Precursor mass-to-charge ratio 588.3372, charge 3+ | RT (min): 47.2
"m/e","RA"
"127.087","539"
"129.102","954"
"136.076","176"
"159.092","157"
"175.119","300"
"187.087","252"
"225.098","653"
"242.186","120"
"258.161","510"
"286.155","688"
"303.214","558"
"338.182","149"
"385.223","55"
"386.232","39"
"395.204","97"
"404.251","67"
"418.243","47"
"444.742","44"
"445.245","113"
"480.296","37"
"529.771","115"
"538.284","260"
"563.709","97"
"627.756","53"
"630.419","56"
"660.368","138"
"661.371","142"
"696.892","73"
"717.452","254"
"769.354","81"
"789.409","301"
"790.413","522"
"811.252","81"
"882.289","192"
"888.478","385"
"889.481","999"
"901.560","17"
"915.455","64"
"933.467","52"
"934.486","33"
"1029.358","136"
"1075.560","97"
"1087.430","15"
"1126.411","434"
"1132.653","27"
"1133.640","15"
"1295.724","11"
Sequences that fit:
1. ELKPYGSSAISILKEK | 90%
Error: +1.2 ppm
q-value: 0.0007
Organism: Mus musculus
Residues whose order the peaks leave open: E1-K3, G6-A9, K14-K16
Assigned peaks: y1-H2O (129.102), Imm-Y (136.076), y3 (404.251), y5 (630.419), y13 2+ (696.892), y6 (717.452), b9-H2O (915.455), b9 (933.467), y11 (1132.653), y12 (1295.724)

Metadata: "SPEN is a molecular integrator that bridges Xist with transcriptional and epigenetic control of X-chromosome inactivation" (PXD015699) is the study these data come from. The material is from Mus musculus. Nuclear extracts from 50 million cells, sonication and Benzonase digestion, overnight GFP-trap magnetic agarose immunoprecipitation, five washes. Experimental condition: material: nuclear extract; extract: GFP-trap immunoprecipitate. Enzyme: trypsin. Precursors were fragmented using HCD; instrument: Q Exactive HF-X.